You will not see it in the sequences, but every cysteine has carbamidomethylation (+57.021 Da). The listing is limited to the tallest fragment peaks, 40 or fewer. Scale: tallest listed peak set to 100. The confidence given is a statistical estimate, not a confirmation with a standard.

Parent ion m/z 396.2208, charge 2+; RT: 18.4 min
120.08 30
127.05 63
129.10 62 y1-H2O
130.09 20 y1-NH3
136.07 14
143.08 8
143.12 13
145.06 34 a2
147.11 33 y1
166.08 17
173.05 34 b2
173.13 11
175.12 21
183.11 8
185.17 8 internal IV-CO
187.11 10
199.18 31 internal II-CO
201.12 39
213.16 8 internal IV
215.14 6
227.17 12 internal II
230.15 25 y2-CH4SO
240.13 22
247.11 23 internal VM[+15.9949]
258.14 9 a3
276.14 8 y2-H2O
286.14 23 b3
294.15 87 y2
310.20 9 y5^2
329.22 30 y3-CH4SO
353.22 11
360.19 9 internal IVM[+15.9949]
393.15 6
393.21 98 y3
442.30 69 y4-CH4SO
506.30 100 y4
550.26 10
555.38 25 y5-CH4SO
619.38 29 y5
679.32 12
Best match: GDIIVM[+15.9949]K (prob. 99%)
Molecular formula: C34H62N8O11S; Share of listed intensity explained: 72%; Bond coverage: 5 of 6; From protein: Transforming acid coiled-coil-containing protein 1 (tac-1, G5ECG0); Residues: 53-59; Organism: Caenorhabditis elegans; Observed mass: 790.427 Da

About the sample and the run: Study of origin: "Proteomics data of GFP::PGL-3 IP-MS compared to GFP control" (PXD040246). Origin (species): Caenorhabditis elegans. Recorded for this sample: material: embryos; treatment: heat stress (26 °C); extract: GFP-Trap immunoprecipitation. The protein sample was treated with trypsin for digestion. The mass spectrometer used was Orbitrap Exploris 480, with HCD as the fragmentation method.